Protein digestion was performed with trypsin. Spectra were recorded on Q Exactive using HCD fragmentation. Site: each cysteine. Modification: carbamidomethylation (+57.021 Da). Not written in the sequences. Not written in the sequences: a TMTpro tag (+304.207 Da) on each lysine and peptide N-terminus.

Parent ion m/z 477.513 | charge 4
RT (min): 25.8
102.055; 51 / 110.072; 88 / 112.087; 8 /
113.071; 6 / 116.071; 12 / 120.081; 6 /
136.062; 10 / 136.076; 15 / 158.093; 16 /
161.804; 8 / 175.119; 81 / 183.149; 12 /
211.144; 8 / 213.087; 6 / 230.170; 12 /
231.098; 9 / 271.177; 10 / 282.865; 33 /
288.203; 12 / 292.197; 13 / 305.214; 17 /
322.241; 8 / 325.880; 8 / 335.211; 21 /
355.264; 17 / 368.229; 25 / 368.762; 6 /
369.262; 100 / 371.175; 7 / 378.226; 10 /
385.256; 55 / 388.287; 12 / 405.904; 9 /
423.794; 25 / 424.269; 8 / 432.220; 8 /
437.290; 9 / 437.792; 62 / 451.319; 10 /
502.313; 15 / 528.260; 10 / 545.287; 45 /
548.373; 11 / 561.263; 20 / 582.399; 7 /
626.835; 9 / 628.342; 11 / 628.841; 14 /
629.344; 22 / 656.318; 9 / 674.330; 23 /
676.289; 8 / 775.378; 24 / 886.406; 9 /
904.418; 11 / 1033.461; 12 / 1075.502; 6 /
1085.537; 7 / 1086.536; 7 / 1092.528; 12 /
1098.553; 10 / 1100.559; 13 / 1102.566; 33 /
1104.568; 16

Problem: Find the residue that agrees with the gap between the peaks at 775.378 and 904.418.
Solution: They sit 129.040 apart, and that matches glutamate (E) (residue mass 129.043).

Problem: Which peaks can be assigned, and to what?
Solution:
175.12 y1
288.20 y2
385.26 y3
545.29 y4
674.33 y5
775.38 y6
904.42 y7
1033.46 y8
369.26 b1^2
437.79 b2^2
292.20 b2^3
502.31 b3^2
335.21 b3^3
378.23 b4^3
158.09 y1-17
271.18 y2-17
368.23 y3-17
528.26 y4-17
656.32 y5-18
886.41 y7-18
183.15 int. PL-28
211.14 int. PL
213.09 int. ET-18
231.10 int. ET
371.18 int. CPL
102.06 immonium E
110.07 immonium H
112.09 immonium R-17
305.21 intact tag

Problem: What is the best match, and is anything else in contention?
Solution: KHEETECPLR
Reliability: 99%